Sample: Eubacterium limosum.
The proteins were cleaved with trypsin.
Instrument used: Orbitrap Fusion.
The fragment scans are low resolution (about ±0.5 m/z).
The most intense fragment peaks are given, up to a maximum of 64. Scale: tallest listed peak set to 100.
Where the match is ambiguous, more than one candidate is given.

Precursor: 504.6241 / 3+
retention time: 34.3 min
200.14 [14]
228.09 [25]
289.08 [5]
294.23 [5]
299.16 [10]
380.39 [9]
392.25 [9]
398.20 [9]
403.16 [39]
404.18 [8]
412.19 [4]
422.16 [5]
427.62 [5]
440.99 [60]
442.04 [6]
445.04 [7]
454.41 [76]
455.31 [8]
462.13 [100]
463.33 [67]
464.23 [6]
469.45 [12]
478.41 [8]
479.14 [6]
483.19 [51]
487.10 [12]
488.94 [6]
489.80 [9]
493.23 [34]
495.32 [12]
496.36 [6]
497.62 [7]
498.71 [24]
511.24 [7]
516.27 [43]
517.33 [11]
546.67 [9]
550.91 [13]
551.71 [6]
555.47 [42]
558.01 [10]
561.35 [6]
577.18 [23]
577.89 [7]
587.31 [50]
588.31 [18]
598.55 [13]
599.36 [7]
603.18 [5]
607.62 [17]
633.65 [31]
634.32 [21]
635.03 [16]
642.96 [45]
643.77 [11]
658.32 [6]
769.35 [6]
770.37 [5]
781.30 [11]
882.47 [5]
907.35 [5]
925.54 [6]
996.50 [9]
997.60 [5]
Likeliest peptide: NLAVIIETAAINNR
ID confidence: 0.99
Modified residues: none; Chemical formula: C65H114N20O21; Explained intensity: 47%; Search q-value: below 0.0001; Residues whose order the peaks leave open: N1-L2, N13-R14
Fragment assignments: 289.08 (y2 +NR), 403.16 (y3 +N), 516.27 (y4 +I), 587.31 (y5 +A), 294.23 (y5++), 658.32 (y6 +A), 380.39 (y7++ +T), 445.04 (y8++ +E), 558.01 (y10++ +II), 607.62 (y11++ +V), 642.96 (y12++ +A), 228.09 (b2 +NL), 299.16 (b3 +A), 398.20 (b4 +V), 511.24 (b5 +I), 925.54 (b9), 996.50 (b10 +A), 555.47 (b11++ +I), 598.55 (y11-H2O++), 493.23 (b5-H2O), 454.41 (b9-H2O++), 489.80 (b10-H2O++), 200.14 (a2), 404.18 (y3 isotope), 517.33 (y4 isotope), 588.31 (y5 isotope), 997.60 (b10 isotope)